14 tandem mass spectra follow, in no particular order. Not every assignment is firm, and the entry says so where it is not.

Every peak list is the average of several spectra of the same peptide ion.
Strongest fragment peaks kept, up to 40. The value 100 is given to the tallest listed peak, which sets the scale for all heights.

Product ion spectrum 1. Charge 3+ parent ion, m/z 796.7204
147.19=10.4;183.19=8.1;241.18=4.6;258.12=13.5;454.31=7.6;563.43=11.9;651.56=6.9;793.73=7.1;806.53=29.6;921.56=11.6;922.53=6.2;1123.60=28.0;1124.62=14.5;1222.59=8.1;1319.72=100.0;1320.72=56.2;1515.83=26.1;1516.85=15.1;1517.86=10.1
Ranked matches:
#1 SSVEQVN[Deamidated]GAPVPVSDDGWYRPK | 75%
#2 SSVEQ[Deamidated]VNGAPVPVSDDGWYRPK | 15%
Positional isomers that this scan does not fully resolve.
Fragment assignments (top candidate): 1319.72 is y11 | 1320.72 is y11 isotope | 806.53 is y6 | 1123.60 is y9 | 1515.83 is y13 | 1516.85 is y13 isotope | 1124.62 is y9 isotope | 563.43 is y4 | 921.56 is y7 | 147.19 is y1 | 1222.59 is y10 | 793.73 is y14 2+ | 651.56 is y11-H2O 2+ | 922.53 is y7 isotope

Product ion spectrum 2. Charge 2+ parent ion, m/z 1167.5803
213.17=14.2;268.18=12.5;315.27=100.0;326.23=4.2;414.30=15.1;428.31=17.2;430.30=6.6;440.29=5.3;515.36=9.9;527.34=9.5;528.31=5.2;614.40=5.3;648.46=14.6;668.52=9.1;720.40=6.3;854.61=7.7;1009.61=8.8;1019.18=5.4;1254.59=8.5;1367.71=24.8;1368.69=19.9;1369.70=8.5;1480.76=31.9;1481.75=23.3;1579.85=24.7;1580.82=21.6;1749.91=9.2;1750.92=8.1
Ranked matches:
#1 VLSPSTGIVLNDEMDDFSVPAK | 90%
Calculated mass: 2333.1461 Da
Residues whose order the peaks leave open: V1-L2, S3-T6, G7-I8, N11-E13, M14-D16, F17-S18, P20-K22
Fragment assignments: 315.27 is y3 | 1480.76 is y13 | 1367.71 is y12 | 1579.85 is y14 | 1481.75 is y13 isotope | 1580.82 is y14 isotope | 1368.69 is y12 isotope | 414.30 is y4 | 648.46 is y6 | 213.17 is b2 | 1749.91 is y16 | 1009.61 is y9 | 1750.92 is y16 isotope | 854.61 is b9 | 614.40 is a7

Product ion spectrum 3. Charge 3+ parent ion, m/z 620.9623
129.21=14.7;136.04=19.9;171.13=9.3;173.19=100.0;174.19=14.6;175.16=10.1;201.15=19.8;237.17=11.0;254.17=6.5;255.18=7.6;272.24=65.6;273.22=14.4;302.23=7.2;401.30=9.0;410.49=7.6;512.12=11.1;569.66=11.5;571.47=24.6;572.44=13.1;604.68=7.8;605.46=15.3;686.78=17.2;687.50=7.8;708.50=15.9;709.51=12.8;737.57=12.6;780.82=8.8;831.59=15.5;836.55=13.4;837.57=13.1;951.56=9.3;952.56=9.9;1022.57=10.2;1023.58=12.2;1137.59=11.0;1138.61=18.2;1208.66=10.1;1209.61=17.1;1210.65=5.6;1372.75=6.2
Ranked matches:
#1 SITSTYADADQHGLEPR | 99%
Calculated mass: 1859.8650 Da
Residues whose order the peaks leave open: S1-I2, S4-T5, G13-L14
Fragment assignments: 173.19 is a2 | 272.24 is y2 | 571.47 is y5 | 136.04 is Y immonium | 201.15 is b2 | 686.78 is y12 2+ | 708.50 is y6 | 836.55 is y7 | 569.66 is y10 2+ | 512.12 is y9 2+ | 1137.59 is y10 | 1022.57 is y9 | 175.16 is y1 | 1208.66 is y11 | 951.56 is y8 | 401.30 is y3 | 780.82 is y14 2+ | 604.68 is y11 2+ | 255.18 is y2-NH3 | 302.23 is b3 | 254.17 is y2-H2O

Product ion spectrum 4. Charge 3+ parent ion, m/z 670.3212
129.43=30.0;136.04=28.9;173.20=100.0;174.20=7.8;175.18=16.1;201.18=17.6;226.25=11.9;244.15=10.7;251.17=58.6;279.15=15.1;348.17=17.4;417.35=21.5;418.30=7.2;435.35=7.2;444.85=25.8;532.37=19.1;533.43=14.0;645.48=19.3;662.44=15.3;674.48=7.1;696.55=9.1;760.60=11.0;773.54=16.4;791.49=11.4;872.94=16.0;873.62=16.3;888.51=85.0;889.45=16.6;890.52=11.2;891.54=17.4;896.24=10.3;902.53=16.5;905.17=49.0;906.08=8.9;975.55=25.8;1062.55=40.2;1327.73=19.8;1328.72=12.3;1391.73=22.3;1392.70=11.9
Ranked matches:
#1 SISSDKPSSAM[Oxidation]EQLDIER | 99%
Calculated mass: 2007.9419 Da
Residues whose order the peaks leave open: S1-I2, S3-D5, P7-M11, I16-E17
Fragment assignments: 173.20 is a2 | 905.17 is y16 2+ | 1391.73 is y12 | 417.35 is y3 | 645.48 is y5 | 532.37 is y4 | 201.18 is b2 | 902.53 is y7 | 773.54 is y6 | 175.18 is y1 | 1392.70 is y12 isotope | 760.60 is y13 2+ | 696.55 is y12 2+ | 418.30 is y3 isotope

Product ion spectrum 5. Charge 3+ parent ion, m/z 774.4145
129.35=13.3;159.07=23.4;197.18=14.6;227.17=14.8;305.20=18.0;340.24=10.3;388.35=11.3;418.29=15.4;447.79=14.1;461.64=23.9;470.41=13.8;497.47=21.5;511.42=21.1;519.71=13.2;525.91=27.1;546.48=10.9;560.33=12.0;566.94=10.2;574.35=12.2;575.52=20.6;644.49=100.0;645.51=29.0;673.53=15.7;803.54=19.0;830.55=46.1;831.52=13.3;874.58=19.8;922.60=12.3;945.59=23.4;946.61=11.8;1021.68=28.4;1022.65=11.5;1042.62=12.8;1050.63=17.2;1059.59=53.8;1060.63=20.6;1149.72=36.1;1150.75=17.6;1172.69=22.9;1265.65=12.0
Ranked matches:
#1 VPLLHLSNFQINDWPELSAK | 99%
Calculated mass: 2320.2216 Da
Residues whose order the peaks leave open: V1-P2, L3-H5, S7-N8, P15-E16, S18-K20
Fragment assignments: 644.49 is y6 | 1059.59 is y9 | 830.55 is y7 | 1149.72 is b10 | 645.51 is y6 isotope | 1021.68 is b9 | 945.59 is y8 | 159.07 is W immonium | 1172.69 is y10 | 511.42 is b9 2+ | 1060.63 is y9 isotope | 575.52 is b10 2+ | 874.58 is b8 | 305.20 is y3 | 1150.75 is b10 isotope | 673.53 is b6 | 418.29 is y4 | 197.18 is b2 | 831.52 is y7 isotope | 1042.62 is y9-NH3 | 560.33 is b5 | 946.61 is y8 isotope | 1022.65 is b9 isotope

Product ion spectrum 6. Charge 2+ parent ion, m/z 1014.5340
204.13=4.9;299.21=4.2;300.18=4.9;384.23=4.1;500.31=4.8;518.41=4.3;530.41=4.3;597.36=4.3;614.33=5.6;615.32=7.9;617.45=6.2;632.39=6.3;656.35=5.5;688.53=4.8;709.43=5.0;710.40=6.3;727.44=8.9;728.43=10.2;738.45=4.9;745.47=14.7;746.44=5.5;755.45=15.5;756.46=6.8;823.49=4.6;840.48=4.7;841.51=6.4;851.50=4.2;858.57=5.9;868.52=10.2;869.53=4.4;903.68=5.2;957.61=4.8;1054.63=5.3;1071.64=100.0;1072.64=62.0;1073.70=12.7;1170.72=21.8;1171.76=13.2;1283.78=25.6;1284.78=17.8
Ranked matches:
#1 STEEANILVPASQASNVIGK | 99%
Calculated mass: 2027.0535 Da
Residues whose order the peaks leave open: S1-A5, P10-A11, S12-Q13, N16-I18, G19-K20
Fragment assignments: 1071.64 is y11 | 1072.64 is y11 isotope | 1283.78 is y13 | 1170.72 is y12 | 1284.78 is y13 isotope | 745.47 is b7 | 1171.76 is y12 isotope | 728.43 is b7-NH3 | 727.44 is b7-H2O | 615.32 is b6-NH3 | 841.51 is b8-NH3 | 632.39 is b6 | 617.45 is y6 | 858.57 is b8 | 614.33 is b6-H2O | 746.44 is b7 isotope | 903.68 is y9 | 204.13 is y2 | 300.18 is b3-H2O | 500.31 is b5-H2O | 688.53 is y7 | 840.48 is b8-H2O | 518.41 is b5 | 530.41 is y5 | 299.21 is y3-H2O

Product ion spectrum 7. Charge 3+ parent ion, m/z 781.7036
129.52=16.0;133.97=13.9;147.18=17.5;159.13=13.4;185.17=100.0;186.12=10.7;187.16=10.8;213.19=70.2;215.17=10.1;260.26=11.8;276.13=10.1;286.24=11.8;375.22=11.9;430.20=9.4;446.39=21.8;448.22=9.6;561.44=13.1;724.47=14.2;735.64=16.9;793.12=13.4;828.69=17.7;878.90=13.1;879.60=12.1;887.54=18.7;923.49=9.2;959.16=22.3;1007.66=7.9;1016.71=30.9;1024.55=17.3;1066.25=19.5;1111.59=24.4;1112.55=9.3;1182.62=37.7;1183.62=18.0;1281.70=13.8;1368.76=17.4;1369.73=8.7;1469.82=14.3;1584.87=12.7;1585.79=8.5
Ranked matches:
#1 VLVDC[Carbamidomethyl]TADTSVASHYYN[Deamidated]WLK | 99%
Calculated mass: 2342.0889 Da
Residues whose order the peaks leave open: V1-L2
Fragment assignments: 185.17 is a2 | 213.19 is b2 | 1182.62 is y9 | 1016.71 is y17 2+ | 1111.59 is y8 | 959.16 is y16 2+ | 446.39 is y3 | 1066.25 is y18 2+ | 887.54 is y6 | 1183.62 is y9 isotope | 828.69 is y14 2+ | 147.18 is y1 | 1368.76 is y11 | 1024.55 is y7 | 735.64 is y12 2+ | 1469.82 is y12 | 724.47 is y5 | 1281.70 is y10 | 793.12 is y13 2+ | 159.13 is W immonium | 878.90 is y15 2+ | 561.44 is y4 | 1584.87 is y13 | 260.26 is y2 | 1112.55 is y8 isotope | 1369.73 is y11 isotope | 1585.79 is y13 isotope

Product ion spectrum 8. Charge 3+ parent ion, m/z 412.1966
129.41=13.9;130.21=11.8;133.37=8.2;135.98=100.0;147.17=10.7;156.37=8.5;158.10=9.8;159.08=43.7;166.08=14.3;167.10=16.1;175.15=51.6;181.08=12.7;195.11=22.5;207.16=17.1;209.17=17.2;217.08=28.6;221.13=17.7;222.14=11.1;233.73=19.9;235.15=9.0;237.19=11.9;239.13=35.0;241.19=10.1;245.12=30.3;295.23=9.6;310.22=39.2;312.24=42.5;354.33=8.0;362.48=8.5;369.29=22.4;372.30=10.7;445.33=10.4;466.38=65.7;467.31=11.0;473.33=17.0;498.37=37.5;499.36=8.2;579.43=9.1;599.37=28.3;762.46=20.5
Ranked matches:
#1 THAYYTWHR | 99%
Calculated mass: 1233.5679 Da
Residues whose order the peaks leave open: T1-H2
Fragment assignments: 135.98 is Y immonium | 175.15 is y1 | 159.08 is W immonium | 312.24 is y2 | 310.22 is b3 | 498.37 is y3 | 239.13 is b2 | 599.37 is y4 | 369.29 is b6 2+ | 762.46 is y5 | 221.13 is b2-H2O | 473.33 is b4 | 237.19 is b4 2+ | 295.23 is y2-NH3 | 499.36 is y3 isotope

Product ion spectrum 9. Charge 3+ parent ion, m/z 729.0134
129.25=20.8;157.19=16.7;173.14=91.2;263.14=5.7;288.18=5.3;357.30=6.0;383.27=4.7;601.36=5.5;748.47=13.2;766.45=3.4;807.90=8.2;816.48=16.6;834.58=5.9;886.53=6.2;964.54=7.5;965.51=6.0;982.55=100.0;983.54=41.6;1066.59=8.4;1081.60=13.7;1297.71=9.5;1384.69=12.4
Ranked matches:
#1 TVAIDATESSEVPHEQQTDK | 90%
Calculated mass: 2184.0182 Da
Residues whose order the peaks leave open: T1-A6, T7-E8, S10-E11, P13-H14, E15-K20
Fragment assignments: 982.55 is y8 | 173.14 is a2 | 983.54 is y8 isotope | 129.25 is y1-H2O | 1081.60 is y9 | 748.47 is y6 | 1384.69 is y12 | 1297.71 is y11 | 807.90 is y14 2+ | 964.54 is y8-H2O | 357.30 is a4 | 834.58 is y15-H2O 2+ | 601.36 is y5-H2O

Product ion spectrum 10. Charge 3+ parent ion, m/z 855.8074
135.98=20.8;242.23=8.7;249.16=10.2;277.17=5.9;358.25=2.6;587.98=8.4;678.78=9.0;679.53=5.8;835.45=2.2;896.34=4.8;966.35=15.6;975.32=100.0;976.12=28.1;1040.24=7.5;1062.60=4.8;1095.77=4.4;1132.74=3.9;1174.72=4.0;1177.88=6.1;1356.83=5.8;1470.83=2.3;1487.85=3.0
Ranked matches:
#1 VLYIKPPANTLSHNELLSLWEK | 60%
#2 other | 40%
Fragment assignments: 975.32 is y17 2+ | 135.98 is Y immonium | 966.35 is y17-H2O 2+ or y17-NH3 2+ | 678.78 is y11 2+ | 896.34 is b16 2+ | 1095.77 is y19 2+ | 358.25 is b3-H2O

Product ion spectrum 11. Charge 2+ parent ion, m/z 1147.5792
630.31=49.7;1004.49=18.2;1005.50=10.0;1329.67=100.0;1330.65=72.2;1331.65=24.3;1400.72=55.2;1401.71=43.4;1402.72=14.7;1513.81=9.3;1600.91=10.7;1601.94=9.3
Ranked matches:
#1 SASFTAESIAPEVSSSIPSSLAR | 90%
Calculated mass: 2293.1438 Da
Residues whose order the peaks leave open: S1-E7, P11-V13, S14-I17, P18-R23
Fragment assignments: 1329.67 is y13 | 1330.65 is y13 isotope | 1400.72 is y14 | 630.31 is y6 | 1401.71 is y14 isotope | 1004.49 is y10 | 1600.91 is y16 | 1005.50 is y10 isotope | 1513.81 is y15 | 1601.94 is y16 isotope

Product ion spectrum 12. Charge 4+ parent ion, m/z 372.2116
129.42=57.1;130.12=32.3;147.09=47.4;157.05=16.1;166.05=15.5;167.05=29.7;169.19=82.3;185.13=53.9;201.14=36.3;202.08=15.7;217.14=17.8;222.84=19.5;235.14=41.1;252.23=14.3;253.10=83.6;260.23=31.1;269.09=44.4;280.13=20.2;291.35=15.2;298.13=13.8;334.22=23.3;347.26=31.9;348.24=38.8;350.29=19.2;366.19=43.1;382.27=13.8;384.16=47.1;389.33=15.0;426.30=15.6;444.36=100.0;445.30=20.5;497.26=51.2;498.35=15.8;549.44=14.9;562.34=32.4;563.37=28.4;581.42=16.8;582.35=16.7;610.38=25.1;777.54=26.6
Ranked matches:
#1 VLMHDIPVHPSLK | 99%
Calculated mass: 1484.8174 Da
Residues whose order the peaks leave open: V1-I6, P7-V8
Fragment assignments: 444.36 is y4 | 185.13 is a2 | 147.09 is y1 | 348.24 is b9 3+ | 347.26 is y3 | 260.23 is y2 | 777.54 is y7 | 445.30 is y4 isotope | 222.84 is y4 2+ | 581.42 is y5 | 426.30 is y4-H2O | 291.35 is y5 2+ | 389.33 is y7 2+

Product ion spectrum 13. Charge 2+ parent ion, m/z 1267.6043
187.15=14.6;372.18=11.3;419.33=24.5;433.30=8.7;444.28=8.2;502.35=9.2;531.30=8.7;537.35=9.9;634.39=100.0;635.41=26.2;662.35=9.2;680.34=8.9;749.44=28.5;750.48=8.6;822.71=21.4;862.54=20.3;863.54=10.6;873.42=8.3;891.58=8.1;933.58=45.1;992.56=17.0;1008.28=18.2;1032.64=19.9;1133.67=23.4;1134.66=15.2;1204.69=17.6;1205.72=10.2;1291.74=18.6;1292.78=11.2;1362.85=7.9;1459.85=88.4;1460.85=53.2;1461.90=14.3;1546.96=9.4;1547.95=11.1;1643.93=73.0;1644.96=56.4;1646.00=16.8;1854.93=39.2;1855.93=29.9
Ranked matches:
#1 TLMSSC[Carbamidomethyl]PNPSPASATVALDGGTPFR | 99%
Calculated mass: 2533.1941 Da
Residues whose order the peaks leave open: T1-S4, P7-N8, G20-T22, P23-R25
Fragment assignments: 634.39 is y6 | 1459.85 is y15 | 1643.93 is y17 | 1644.96 is y17 isotope | 1460.85 is y15 isotope | 933.58 is y9 | 1854.93 is y19 | 1855.93 is y19 isotope | 749.44 is y7 | 635.41 is y6 isotope | 419.33 is y3 | 1133.67 is y11 | 822.71 is y17 2+ | 862.54 is y8 | 1032.64 is y10 | 1291.74 is y13 | 1008.28 is y20 2+ | 1204.69 is y12 | 1134.66 is y11 isotope | 187.15 is a2 | 1292.78 is y13 isotope | 1547.95 is y16 isotope | 863.54 is y8 isotope | 1205.72 is y12 isotope | 1546.96 is y16 | 662.35 is b6-H2O | 502.35 is b5-H2O or y4-H2O | 680.34 is b6 | 433.30 is b4 | 750.48 is y7 isotope | 873.42 is b8-H2O | 891.58 is b8 | 1362.85 is y14

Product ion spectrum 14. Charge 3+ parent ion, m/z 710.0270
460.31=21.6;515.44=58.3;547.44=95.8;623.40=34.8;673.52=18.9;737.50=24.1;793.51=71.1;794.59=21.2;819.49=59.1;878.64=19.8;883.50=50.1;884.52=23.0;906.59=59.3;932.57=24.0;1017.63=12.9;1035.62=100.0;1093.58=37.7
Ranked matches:
#1 SGLIDHLGIEPLM[Oxidation]M[Oxidation]EALEK | 90%
Calculated mass: 2127.0592 Da
Residues whose order the peaks leave open: S1-G8, P11-L12, M13-E15, A16-K19
Fragment assignments: 1035.62 is b10 | 547.44 is y9 2+ | 793.51 is b8 | 906.59 is b9 | 883.50 is y7 | 1093.58 is y9 | 623.40 is b6 or b12 2+ | 884.52 is y7 isotope | 460.31 is y4 | 794.59 is b8 isotope | 1017.63 is b10-H2O

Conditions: Species: Zea mays. The data were collected using HCD fragmentation. MS2 resolution: low (0.5 m/z tolerance).